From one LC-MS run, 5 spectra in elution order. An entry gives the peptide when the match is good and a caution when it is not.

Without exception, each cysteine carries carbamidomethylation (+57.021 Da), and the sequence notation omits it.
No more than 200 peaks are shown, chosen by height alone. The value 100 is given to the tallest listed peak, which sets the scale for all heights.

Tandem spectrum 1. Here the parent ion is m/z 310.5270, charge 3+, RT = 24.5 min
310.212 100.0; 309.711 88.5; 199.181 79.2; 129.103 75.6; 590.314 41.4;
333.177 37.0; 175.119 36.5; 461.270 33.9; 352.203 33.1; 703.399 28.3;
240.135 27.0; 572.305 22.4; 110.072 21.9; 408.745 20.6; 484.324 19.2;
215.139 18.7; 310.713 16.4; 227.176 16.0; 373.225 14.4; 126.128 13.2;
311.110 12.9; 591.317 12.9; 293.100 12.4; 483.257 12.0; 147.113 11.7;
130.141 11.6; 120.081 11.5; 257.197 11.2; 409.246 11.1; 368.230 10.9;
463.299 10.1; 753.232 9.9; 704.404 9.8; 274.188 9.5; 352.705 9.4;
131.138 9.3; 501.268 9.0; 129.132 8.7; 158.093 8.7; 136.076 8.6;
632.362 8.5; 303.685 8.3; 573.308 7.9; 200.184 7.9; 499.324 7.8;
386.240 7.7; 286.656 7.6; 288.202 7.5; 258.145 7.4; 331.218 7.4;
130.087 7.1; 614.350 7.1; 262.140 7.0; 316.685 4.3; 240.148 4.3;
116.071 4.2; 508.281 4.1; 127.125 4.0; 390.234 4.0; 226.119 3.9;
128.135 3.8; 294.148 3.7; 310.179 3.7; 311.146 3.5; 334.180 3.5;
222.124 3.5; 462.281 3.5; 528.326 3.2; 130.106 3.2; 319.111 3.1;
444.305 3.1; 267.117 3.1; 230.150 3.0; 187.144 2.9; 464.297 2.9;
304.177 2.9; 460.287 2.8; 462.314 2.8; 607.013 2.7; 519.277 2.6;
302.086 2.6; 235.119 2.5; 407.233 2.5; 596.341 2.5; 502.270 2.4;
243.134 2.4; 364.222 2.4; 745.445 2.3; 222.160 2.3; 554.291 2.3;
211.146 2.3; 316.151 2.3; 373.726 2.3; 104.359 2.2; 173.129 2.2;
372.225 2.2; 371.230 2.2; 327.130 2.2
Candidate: ILLEKKDA
Confidence: 90%
Precursor mass error: -0.2 ppm; Cleavages seen: 5 of 7
Labelled peaks:
199.181,a2
590.314,y5
333.177,y3
461.270,y4
352.203,y6++
703.399,y6
572.305,y5-H2O
408.745,y7++
227.176,b2
591.317,y5 iso1
409.246,y7++ iso1
368.230,int(EKK-H2O)
704.404,y6 iso1
352.705,y6++ iso1
501.268,int(EKKD)
573.308,y5-H2O iso1
200.184,a2 iso1
499.324,int(LEKK)
386.240,int(EKK)
286.656,y5-H2O++
334.180,y3 iso1
502.270,int(EKKD) iso1
316.151,y3-NH3
372.225,int(KKD)
371.230,int(LEK)

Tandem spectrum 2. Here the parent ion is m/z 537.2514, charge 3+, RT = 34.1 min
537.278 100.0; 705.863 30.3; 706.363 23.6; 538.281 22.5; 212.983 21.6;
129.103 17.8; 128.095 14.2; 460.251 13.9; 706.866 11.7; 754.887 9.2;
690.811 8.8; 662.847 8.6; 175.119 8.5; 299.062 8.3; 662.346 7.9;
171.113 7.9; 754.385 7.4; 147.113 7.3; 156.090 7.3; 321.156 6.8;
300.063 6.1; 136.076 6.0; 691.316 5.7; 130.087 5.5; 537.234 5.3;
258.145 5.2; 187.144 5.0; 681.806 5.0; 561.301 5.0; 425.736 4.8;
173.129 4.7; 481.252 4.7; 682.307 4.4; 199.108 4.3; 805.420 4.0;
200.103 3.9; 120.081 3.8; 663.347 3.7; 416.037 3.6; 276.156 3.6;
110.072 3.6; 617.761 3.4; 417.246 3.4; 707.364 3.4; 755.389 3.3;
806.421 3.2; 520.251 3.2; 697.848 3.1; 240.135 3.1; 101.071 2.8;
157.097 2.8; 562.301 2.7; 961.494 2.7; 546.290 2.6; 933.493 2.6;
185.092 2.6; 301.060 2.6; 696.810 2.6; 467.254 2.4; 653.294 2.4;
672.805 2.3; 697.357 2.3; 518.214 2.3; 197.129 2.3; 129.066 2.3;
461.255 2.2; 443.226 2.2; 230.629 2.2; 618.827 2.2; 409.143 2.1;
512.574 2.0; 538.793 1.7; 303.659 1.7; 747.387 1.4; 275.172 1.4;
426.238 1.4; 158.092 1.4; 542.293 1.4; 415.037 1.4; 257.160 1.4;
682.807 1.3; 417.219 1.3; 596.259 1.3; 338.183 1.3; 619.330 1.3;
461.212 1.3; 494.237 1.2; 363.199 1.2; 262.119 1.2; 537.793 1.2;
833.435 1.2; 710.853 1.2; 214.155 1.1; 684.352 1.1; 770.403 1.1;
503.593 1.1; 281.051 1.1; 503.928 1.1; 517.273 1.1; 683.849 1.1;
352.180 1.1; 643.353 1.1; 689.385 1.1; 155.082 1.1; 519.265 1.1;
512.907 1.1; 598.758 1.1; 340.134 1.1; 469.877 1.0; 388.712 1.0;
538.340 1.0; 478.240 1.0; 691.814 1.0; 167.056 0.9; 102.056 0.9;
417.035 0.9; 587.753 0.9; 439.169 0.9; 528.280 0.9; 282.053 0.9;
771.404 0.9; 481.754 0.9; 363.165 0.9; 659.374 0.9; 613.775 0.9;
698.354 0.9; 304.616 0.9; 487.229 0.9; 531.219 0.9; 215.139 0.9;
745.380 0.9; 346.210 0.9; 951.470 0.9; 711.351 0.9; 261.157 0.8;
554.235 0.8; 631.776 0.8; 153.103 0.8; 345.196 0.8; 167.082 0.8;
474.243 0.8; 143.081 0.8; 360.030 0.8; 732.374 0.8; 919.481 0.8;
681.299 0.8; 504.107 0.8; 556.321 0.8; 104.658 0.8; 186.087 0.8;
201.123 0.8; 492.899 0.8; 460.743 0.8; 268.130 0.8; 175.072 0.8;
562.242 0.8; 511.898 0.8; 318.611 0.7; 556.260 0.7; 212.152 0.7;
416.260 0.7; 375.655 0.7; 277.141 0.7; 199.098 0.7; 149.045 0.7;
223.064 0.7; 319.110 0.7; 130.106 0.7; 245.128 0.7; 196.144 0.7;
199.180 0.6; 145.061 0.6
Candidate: no peptide assigned

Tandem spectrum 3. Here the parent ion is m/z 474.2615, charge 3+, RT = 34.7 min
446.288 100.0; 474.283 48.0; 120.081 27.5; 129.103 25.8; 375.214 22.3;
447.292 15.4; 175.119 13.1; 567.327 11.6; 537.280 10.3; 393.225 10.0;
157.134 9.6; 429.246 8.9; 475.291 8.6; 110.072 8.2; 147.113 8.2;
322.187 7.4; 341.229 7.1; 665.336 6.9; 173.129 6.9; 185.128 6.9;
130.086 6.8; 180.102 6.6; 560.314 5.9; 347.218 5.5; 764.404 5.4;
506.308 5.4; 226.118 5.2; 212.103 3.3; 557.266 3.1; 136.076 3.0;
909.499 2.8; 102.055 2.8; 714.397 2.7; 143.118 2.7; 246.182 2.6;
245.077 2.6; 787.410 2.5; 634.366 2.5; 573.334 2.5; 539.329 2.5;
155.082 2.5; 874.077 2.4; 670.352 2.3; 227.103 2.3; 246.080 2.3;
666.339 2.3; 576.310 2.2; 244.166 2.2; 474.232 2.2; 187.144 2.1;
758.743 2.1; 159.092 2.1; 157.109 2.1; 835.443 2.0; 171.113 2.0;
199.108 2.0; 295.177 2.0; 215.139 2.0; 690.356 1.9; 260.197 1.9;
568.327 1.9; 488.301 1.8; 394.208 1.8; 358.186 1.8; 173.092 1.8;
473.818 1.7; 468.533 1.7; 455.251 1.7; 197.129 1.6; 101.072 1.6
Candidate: ALKLCGSGGPPHVK
Confidence: 70%
Labelled peaks:
129.103,y1-H2O
157.134,a2
110.072,immonium H
147.113,y1
322.187,b6++
185.128,b2
130.086,y1-NH3
560.314,y5-NH3
246.182,y2
787.410,b8
634.366,y6
835.443,y9
394.208,b8++

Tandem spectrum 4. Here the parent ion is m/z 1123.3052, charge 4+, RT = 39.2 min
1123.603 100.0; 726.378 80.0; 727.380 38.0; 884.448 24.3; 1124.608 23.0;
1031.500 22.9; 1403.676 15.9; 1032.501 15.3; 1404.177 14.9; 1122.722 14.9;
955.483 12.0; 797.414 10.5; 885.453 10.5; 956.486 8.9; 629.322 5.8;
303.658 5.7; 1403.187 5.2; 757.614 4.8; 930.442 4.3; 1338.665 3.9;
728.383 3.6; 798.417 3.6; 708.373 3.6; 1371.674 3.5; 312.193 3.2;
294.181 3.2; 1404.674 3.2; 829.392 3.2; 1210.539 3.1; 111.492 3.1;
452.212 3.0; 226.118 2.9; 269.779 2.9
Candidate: unknown

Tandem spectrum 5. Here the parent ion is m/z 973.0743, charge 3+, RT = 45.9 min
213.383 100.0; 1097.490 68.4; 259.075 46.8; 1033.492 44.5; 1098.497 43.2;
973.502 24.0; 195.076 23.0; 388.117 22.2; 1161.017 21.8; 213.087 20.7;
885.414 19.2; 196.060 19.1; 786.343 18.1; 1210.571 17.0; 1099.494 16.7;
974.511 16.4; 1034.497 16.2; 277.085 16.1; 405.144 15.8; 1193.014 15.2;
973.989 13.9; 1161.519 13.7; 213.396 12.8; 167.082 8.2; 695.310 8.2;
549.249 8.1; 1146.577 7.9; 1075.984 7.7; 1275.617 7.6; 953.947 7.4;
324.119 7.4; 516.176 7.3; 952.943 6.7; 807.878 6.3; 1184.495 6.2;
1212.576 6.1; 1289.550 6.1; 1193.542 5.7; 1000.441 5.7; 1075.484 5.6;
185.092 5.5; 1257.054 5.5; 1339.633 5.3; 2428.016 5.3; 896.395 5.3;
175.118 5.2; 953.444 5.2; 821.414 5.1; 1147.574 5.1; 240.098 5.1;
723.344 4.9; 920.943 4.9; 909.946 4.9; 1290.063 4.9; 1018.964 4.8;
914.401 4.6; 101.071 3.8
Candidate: M(ox)EGRQEDQM(ox)NRQEEVEQSNNYDR
Confidence: 50%
Labelled peaks:
259.075,b2-H2O
213.087,b2-CH4SO
277.085,b2
549.249,y4-H2O
2428.016,y19
896.395,y7
175.118,y1
101.071,immonium Q

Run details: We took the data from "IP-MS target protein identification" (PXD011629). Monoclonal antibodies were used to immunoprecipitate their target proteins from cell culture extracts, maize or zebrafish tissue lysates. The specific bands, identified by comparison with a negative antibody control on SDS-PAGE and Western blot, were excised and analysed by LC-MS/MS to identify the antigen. Enzyme: trypsin. Fragmentation was done with HCD.